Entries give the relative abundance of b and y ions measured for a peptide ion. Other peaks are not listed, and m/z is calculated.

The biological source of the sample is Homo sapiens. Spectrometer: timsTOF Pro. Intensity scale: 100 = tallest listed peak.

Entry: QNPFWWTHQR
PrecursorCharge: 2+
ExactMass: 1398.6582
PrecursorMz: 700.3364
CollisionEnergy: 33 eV
peak_mz: [243.109, 303.178, 440.236, 541.284, 673.309, 727.363, 1060.511, 1157.564]
int: [100, 88, 69, 89, 59, 68, 41, 40]
ann: ["b2", "y2", "y3", "y4", "b5", "y5", "y7", "y8"]

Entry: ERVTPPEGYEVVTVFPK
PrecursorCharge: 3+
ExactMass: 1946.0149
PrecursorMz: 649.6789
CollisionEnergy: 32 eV
peak_mz: [244.166, 340.690, 391.234, 405.211, 433.722, 486.267, 490.302, 515.254, 579.775, 591.350, 629.309, 690.419, 789.487, 809.415, 866.437, 909.493, 918.529, 1029.500, 1138.614, 1158.543, 1257.611, 1267.657]
int: [26, 36, 39, 20, 35, 100, 14, 57, 30, 38, 22, 41, 34, 18, 54, 6, 7, 29, 8, 15, 27, 22]
ann: ["y2", "b6++", "y3", "b7++", "b8++", "b4", "y4", "b9++", "b10++", "y5", "b11++", "y6", "y7", "b7", "b8", "y16++", "y8", "b9", "y10", "b10", "b11", "y11"]

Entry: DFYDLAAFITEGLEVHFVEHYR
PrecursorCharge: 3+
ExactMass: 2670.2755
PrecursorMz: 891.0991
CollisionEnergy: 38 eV
peak_mz: [263.103, 426.166, 541.193, 543.778, 604.284, 654.277, 703.352, 725.314, 757.873, 796.351, 808.397, 850.421, 864.939, 938.473, 943.420, 973.992, 987.480, 1009.510, 1056.504, 1066.052, 1086.548, 1123.566, 1205.097, 1215.591, 1385.696]
int: [100, 25, 63, 27, 49, 21, 9, 65, 75, 11, 74, 9, 46, 29, 12, 57, 37, 45, 19, 57, 43, 48, 69, 25, 11]
ann: ["b2", "b3", "b4", "y8++", "y4", "b5", "y5", "b6", "y12++", "b7", "y13++", "y6", "y14++", "y15++", "b8", "y16++", "y7", "y17++", "b9", "y18++", "y8", "y19++", "y20++", "y9", "y11"]

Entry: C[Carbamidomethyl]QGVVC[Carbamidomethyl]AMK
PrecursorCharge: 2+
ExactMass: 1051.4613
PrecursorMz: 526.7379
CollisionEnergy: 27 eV
peak_mz: [349.190, 445.186, 509.221, 544.255, 608.289, 707.358, 764.379, 892.438]
int: [56, 75, 76, 100, 94, 26, 65, 46]
ann: ["y3", "b4", "y4", "b5", "y5", "y6", "y7", "y8"]

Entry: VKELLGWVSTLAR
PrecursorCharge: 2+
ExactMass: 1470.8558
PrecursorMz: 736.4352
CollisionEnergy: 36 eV
peak_mz: [470.297, 583.381, 640.403, 646.388, 889.489, 925.551, 1002.573, 1012.583, 1115.657, 1244.700]
int: [70, 62, 55, 72, 100, 58, 13, 49, 71, 43]
ann: ["b4", "b5", "b6", "y6", "y8", "b8", "y9", "b9", "y10", "y11"]

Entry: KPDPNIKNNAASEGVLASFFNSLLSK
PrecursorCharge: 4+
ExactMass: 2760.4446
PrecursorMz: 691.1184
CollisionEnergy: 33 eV
peak_mz: [341.182, 347.229, 397.232, 547.345, 557.301, 582.312, 661.388, 665.362, 691.888, 718.860, 756.409, 768.394, 808.456, 824.936, 860.455, 903.971, 955.525, 1042.557, 1051.039, 1108.061, 1113.594, 1163.617, 1211.142, 1226.678, 1250.649, 1436.713, 1648.865]
int: [30, 100, 43, 8, 11, 71, 22, 81, 53, 12, 10, 77, 65, 33, 20, 69, 44, 10, 37, 48, 59, 9, 44, 25, 22, 39, 9]
ann: ["b3", "y3", "b7++", "y5", "y10++", "b11++", "y6", "b6", "y13++", "b14++", "y14++", "b15++", "y7", "b16++", "b17++", "b18++", "y8", "y9", "b20++", "b21++", "y10", "b11", "y23++", "y11", "b12", "b14", "b16"]

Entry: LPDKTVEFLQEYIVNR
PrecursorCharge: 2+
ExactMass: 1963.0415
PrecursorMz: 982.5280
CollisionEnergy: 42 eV
peak_mz: [289.162, 388.230, 555.314, 654.382, 664.378, 783.425, 793.420, 930.493, 1310.674, 1510.790]
int: [92, 90, 33, 100, 36, 44, 20, 89, 21, 46]
ann: ["y2", "y3", "b5", "b6", "y5", "b7", "y6", "b8", "y10", "y12"]

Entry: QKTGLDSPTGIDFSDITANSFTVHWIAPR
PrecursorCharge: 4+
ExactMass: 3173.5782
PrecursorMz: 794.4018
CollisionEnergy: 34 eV
peak_mz: [343.209, 456.293, 464.740, 607.307, 607.327, 642.372, 680.841, 699.867, 730.373, 750.391, 864.447, 928.473, 979.547, 981.497, 985.495, 1039.010, 1124.063, 1213.606, 1327.691, 1398.728]
int: [69, 39, 29, 81, 90, 47, 100, 61, 35, 31, 31, 14, 70, 75, 23, 49, 45, 55, 27, 26]
ann: ["y3", "y4", "b9++", "b12++", "y10++", "y5", "b13++", "y12++", "b7", "y13++", "y15++", "b9", "y8", "y17++", "b10", "y18++", "y20++", "b12", "y11", "y12"]

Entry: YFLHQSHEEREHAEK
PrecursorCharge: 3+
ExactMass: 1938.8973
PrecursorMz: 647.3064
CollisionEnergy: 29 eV
peak_mz: [276.155, 311.139, 347.193, 385.201, 424.223, 449.723, 457.219, 484.251, 561.282, 582.773, 586.262, 626.289, 664.313, 689.341, 690.319, 728.834, 758.848, 797.363, 815.390, 832.882, 888.924, 897.403, 913.432, 1027.480, 1042.474, 1164.539, 1251.571, 1379.630]
int: [56, 57, 43, 37, 53, 83, 71, 56, 85, 54, 70, 88, 24, 23, 100, 45, 52, 67, 90, 61, 33, 49, 41, 36, 16, 12, 18, 8]
ann: ["y2", "b2", "y3", "y6++", "b3", "y7++", "b7++", "y4", "b4", "y9++", "b9++", "y10++", "b10++", "b5", "y11++", "b11++", "y12++", "b12++", "y13++", "b13++", "y14++", "b14++", "b7", "y8", "b8", "y9", "y10", "y11"]

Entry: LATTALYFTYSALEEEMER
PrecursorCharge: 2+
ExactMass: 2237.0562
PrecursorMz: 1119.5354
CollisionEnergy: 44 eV
peak_mz: [304.162, 387.224, 435.202, 458.261, 564.245, 571.345, 734.408, 822.330, 881.477, 935.414, 982.524, 1006.451, 1093.483, 1145.588, 1232.620, 1256.546, 1357.594, 1416.741, 1504.662, 1545.784, 1667.726]
int: [34, 49, 61, 100, 82, 92, 33, 16, 39, 18, 89, 31, 79, 49, 66, 64, 71, 15, 51, 36, 34]
ann: ["y2", "b4", "y3", "b5", "y4", "b6", "b7", "y6", "b8", "y7", "b9", "y8", "y9", "b10", "b11", "y10", "y11", "b13", "y12", "b14", "y13"]

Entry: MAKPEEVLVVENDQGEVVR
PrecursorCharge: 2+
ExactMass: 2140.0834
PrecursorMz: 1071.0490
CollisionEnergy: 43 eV
peak_mz: [502.298, 559.320, 1045.491, 1096.607, 1144.559, 1225.650, 1243.628, 1455.780]
int: [100, 53, 29, 31, 12, 52, 16, 27]
ann: ["y4", "y5", "y9", "b10", "y10", "b11", "y11", "y13"]

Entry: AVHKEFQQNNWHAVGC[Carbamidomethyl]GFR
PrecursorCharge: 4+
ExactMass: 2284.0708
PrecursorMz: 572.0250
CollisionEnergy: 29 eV
peak_mz: [379.209, 436.267, 452.216, 539.240, 545.256, 565.309, 596.261, 598.794, 602.277, 695.329, 712.378, 723.328, 760.363, 766.366, 787.357, 860.892, 903.425, 925.413, 1445.649]
int: [30, 29, 8, 64, 80, 27, 79, 38, 37, 26, 32, 100, 38, 57, 22, 35, 20, 48, 23]
ann: ["y3", "b4", "y8++", "y4", "y9++", "b5", "y5", "b10++", "y10++", "y6", "b6", "y12++", "b12++", "y7", "y13++", "y14++", "y8", "y15++", "y12"]